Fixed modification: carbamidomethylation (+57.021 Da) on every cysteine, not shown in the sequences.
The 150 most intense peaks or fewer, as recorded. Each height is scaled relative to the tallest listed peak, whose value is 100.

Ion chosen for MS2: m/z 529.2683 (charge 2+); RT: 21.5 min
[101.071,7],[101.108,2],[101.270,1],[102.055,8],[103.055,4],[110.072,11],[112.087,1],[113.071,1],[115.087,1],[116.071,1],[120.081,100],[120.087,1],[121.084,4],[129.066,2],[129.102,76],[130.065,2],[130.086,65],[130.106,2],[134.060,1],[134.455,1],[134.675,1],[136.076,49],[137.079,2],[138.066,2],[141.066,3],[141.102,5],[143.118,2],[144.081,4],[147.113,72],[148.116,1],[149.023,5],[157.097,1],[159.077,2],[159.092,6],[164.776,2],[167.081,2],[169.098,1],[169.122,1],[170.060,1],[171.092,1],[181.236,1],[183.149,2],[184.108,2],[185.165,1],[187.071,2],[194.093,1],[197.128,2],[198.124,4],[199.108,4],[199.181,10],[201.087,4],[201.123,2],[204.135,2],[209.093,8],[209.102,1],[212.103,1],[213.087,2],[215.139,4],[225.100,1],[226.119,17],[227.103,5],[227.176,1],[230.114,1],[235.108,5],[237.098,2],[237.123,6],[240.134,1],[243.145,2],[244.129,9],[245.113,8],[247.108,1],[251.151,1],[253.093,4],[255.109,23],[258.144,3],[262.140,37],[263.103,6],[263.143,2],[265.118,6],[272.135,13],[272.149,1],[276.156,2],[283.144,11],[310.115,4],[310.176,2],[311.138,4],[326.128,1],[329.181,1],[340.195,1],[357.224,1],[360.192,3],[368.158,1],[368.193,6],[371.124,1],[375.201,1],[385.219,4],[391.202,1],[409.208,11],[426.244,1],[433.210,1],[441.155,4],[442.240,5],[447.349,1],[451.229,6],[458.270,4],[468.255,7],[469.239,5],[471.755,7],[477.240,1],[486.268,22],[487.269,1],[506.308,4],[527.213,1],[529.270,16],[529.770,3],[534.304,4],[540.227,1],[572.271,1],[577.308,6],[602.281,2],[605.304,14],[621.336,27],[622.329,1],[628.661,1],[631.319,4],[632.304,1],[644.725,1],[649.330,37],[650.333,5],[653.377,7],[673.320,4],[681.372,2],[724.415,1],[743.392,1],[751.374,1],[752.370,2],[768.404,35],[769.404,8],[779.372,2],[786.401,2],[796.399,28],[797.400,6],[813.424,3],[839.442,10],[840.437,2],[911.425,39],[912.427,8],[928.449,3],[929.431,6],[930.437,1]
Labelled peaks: y1 147.113, y2 262.140, y3 409.208, y4 572.271, y5 673.320, y6 786.401, y7++ 471.755, b2 272.135, b3 385.219, b4 486.268, b5 649.330, b6 796.399, b7 911.425, y1-H2O 129.102, y1-NH3 130.086, y2-H2O 244.129, y2-NH3 245.113, y3-H2O 391.202, b2-NH3 255.109, b3-NH3 368.193, b4-H2O 468.255, b4-NH3 469.239, b5-H2O 631.319, b5-NH3 632.304, b6-NH3 779.372, a3 357.224, a4 458.270, a5 621.336, a6 768.404, precursor++ 529.270, int IT-H2O 197.128, int IT 215.139, int FD-CO 235.108, int TY-CO 237.123, int TY-H2O 247.108, int FD 263.103, int TY 265.118, int YF-CO 283.144, int YF 311.138, int TYFD 527.213, int RITY 534.304, imm(K) 101.108, imm(R-NH3) 112.087, imm(F) 120.081, imm(Y) 136.076, imm(F) 13C 121.084, y1-H2O 13C 130.106, imm(Y) 13C 137.079, y1 13C 148.116, y2 13C 263.143, b4 13C 487.269, precursor++ 13C 529.770, b5 13C 650.333, a6 13C 769.404, b6 13C 797.400, b7 13C 912.427
First choice: DRITYFDK
Estimated confidence: 0.99
Could also be: nothing close
Monoisotopic mass: 1056.5240 Da; Precursor error: -1.9 ppm; Explained intensity: 75%; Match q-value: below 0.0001; Protein match: Dedicator of cytokinesis protein 7 (Dock7, Q8R1A4); Species: Mus musculus

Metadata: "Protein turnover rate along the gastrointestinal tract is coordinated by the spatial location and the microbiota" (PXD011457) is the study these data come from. Sampled organism(s): Mus musculus. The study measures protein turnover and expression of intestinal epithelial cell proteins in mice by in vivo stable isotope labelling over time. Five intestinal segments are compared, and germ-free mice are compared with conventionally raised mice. Cleaved with trypsin. The experiment used HCD for fragmentation.